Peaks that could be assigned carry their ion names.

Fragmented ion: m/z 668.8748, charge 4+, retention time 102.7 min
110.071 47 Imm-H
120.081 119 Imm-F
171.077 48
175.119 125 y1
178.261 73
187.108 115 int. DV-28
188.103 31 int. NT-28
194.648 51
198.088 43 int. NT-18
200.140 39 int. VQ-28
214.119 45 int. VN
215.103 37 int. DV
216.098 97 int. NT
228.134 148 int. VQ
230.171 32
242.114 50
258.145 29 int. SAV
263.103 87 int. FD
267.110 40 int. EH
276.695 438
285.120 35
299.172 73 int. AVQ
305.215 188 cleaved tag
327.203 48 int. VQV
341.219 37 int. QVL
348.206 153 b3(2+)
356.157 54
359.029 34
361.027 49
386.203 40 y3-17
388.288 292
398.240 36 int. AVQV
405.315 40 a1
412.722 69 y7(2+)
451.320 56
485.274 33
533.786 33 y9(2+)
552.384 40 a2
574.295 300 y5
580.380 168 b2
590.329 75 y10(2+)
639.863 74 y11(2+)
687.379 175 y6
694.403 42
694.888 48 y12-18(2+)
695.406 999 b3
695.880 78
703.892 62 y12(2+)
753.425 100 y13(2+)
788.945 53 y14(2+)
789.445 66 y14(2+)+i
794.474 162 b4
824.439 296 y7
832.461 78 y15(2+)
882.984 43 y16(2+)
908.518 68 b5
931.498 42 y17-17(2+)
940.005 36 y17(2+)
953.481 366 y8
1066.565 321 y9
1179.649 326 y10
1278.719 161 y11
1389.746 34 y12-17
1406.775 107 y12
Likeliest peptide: K[+304.2071]FDVNTSAVQVLIEHIGNLDR - 99%
Mods: a TMTpro tag on K1 | Chemical formula: C112[13C]7H195N31[15N]2O36 | Calculated mass: 2671.4618 Da | Precursor error: +3.1 ppm | Explained intensity: 81% | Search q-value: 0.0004 | Precursor neutral mass: 2671.470 Da

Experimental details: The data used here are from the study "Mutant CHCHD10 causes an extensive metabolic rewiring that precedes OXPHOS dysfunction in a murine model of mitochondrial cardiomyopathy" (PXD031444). The sample is from Mus musculus. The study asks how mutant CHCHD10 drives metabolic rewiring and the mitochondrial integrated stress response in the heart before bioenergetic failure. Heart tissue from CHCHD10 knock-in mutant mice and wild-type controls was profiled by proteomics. For digestion, trypsin was used. Instrument: Orbitrap Fusion Lumos (fragmentation by HCD).